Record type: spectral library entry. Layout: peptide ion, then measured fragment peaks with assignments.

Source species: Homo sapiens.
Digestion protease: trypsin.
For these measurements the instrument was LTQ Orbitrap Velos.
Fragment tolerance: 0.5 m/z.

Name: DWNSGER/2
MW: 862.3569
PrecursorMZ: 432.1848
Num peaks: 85
174.87 2
187.01 1
200.09 2
210.98 1
272.04 2
274.00 13 a2+
274.54 7
275.06 5
278.06 1
283.95 9 b2-H2O+
284.82 3
301.26 2
301.97 62 b2+
302.72 5
303.93 1
313.11 1
317.15 1
319.03 1
319.74 3
320.79 3
321.73 1
322.90 2
338.65 1
339.80 1
341.92 4
342.95 2
343.91 6
345.11 1
346.93 1
352.11 1
354.41 2
359.87 2
361.09 8 y3+
369.86 4
370.96 2
371.96 1
374.81 6
385.96 1
386.56 2
387.26 2
387.93 3
388.99 1
396.14 2
398.06 4 b3-H2O+
401.39 1
401.97 1
402.89 2
403.93 2
409.43 1
410.40 1
413.97 42
414.53 9
415.04 7
415.98 9 b3+
416.54 2
419.67 1
423.01 81 parent-H2O++
423.55 47
424.11 8
425.68 1
448.12 20 y4+
448.69 1
456.69 4
471.33 1
475.03 2
503.06 8 b4+
544.31 1
545.17 2
550.20 2
559.57 2
561.52 2
562.16 100 y5+
562.72 4
563.30 5
569.70 1
591.20 2
620.25 1
663.25 6
664.35 1
670.98 2
689.15 2 b6+
744.41 2
745.24 3
746.19 2
758.46 1
Estimated confidence: 99%